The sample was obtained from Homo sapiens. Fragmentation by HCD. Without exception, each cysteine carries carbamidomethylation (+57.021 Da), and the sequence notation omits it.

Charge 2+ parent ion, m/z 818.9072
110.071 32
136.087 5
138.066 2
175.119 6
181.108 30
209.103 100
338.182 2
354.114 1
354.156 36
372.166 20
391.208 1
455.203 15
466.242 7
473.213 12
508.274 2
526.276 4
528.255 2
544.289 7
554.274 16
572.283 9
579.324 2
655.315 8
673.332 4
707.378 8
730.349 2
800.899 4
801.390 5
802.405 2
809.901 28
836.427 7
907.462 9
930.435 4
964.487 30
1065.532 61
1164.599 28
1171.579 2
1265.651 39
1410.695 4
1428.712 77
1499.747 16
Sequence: HAYTVTGAEQIQYR
Assignment confidence: 0.99
Modifications: none
Formula: C72H109N21O23
Matched intensity: 97%
Source protein: Calpain-13 (CAPN13, Q6MZZ7)
Position in protein: 249-262
Precursor neutral mass: 1635.800 Da
Residues whose order the peaks leave open: none
What each peak is:
110.071 32 imm H
136.087 5 unassigned
138.066 2 unassigned
175.119 6 y1
181.108 30 a2
209.103 100 b2
338.182 2 y2
354.114 1 unassigned
354.156 36 b3-H2O
372.166 20 b3
391.208 1 unassigned
455.203 15 b4-H2O
466.242 7 y3
473.213 12 b4
508.274 2 unassigned
526.276 4 unassigned
528.255 2 unassigned
544.289 7 a5
554.274 16 b5-H2O
572.283 9 b5
579.324 2 y4
655.315 8 b6-H2O
673.332 4 b6
707.378 8 y5
730.349 2 b7
800.899 4 unassigned
801.390 5 b8
802.405 2 unassigned
809.901 28 p-H2O^2
836.427 7 y6
907.462 9 y7
930.435 4 b9
964.487 30 y8
1065.532 61 y9
1164.599 28 y10
1171.579 2 b11
1265.651 39 y11
1410.695 4 y12-H2O
1428.712 77 y12
1499.747 16 y13